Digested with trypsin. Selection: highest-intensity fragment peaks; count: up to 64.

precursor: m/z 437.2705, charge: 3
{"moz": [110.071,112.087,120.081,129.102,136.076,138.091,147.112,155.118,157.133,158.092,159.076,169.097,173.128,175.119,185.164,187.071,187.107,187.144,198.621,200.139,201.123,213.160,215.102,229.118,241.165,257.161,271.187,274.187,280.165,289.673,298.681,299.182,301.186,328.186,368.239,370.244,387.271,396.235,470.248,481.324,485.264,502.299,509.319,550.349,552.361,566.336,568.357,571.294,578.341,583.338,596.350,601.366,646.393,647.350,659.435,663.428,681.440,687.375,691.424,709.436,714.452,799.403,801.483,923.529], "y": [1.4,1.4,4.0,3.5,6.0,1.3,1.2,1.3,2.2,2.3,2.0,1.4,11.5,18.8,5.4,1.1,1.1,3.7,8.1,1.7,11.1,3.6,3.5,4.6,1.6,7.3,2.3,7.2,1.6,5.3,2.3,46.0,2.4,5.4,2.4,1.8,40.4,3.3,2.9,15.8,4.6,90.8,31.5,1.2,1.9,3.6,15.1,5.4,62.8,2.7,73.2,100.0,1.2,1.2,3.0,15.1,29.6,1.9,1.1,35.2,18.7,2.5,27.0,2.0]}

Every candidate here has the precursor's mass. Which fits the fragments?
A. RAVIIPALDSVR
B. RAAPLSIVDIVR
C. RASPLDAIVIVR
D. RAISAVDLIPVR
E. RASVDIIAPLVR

Answer: B
Ion types: b and y; matched: 2 for A, 16 for B, 5 for C, 2 for D and 5 for E.

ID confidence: 0.99
Annotation:
175.119 → y1
274.187 → y2
387.271 → y3
502.299 → y4
601.366 → y5
301.186 → y5^2
714.452 → y6
801.483 → y7
299.182 → b3
396.235 → b4
198.621 → b4^2
509.319 → b5
596.350 → b6
298.681 → b6^2
709.436 → b7
923.529 → b9
158.092 → y1-17
257.161 → y2-17
370.244 → y3-17
578.341 → b6-18
289.673 → b6-18^2
691.424 → b7-18
271.187 → a3
368.239 → a4
481.324 → a5
568.357 → a6
681.440 → a7
169.097 → int AP
173.128 → int LS-28
185.164 → int IV-28
187.107 → int VD-28
201.123 → int LS
213.160 → int IV
215.102 → int VD
229.118 → int DI
328.186 → int IVD
112.087 → imm(R-17)